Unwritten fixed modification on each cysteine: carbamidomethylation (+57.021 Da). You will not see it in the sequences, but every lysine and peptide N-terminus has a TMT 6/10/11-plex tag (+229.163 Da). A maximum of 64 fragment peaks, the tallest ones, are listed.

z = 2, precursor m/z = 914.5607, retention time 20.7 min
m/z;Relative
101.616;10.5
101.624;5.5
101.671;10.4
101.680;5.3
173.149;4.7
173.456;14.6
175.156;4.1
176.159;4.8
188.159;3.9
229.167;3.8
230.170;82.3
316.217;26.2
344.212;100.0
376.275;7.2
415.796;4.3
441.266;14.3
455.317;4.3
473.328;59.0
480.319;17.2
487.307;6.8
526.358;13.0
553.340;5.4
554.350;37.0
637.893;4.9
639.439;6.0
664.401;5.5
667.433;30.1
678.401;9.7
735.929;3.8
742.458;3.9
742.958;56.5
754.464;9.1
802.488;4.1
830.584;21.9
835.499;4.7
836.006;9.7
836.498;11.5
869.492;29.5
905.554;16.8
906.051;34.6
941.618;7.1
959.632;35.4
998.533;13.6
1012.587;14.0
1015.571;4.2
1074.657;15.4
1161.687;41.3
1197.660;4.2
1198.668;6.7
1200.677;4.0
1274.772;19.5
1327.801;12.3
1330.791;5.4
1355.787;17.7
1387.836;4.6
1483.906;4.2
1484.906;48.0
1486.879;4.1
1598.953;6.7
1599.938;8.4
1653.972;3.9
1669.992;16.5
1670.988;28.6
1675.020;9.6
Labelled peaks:
  376.275 y1 +K
  473.328 y2 +P
  830.584 y3 +K
  959.632 y4 +E
  1074.657 y5 +D
  1161.687 y6 +S
  1274.772 y7 +L
  637.893 y7++
  1484.906 y9 +PL
  742.958 y9++
  344.212 b1 +N
  441.266 b2 +P
  554.350 b3 +L
  667.433 b4 +L
  754.464 b5 +S
  869.492 b6 +D
  998.533 b7 +E
  1355.787 b8 +K
  678.401 b8++
  455.317 y2-H2O
  941.618 y4-H2O
  316.217 a1
  526.358 a3
  639.439 a4
  1327.801 a8
  905.554 precursor-H2O++
  906.051 precursor-NH3++
  487.307 int EK
  230.170 cleaved tag
Best candidate: NPLLSDEKPK (confidence 99%)
Elemental formula: C74[13C]12H145N16[15N]3O23
Matched intensity: 75%
Bond coverage: 9 of 9
Neutral mass: 1827.107 Da

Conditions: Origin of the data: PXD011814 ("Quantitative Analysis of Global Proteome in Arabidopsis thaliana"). organism=Arabidopsis thaliana. The sample: material: seedling. Digested with trypsin. Instrument = Q Exactive; fragmentation = HCD.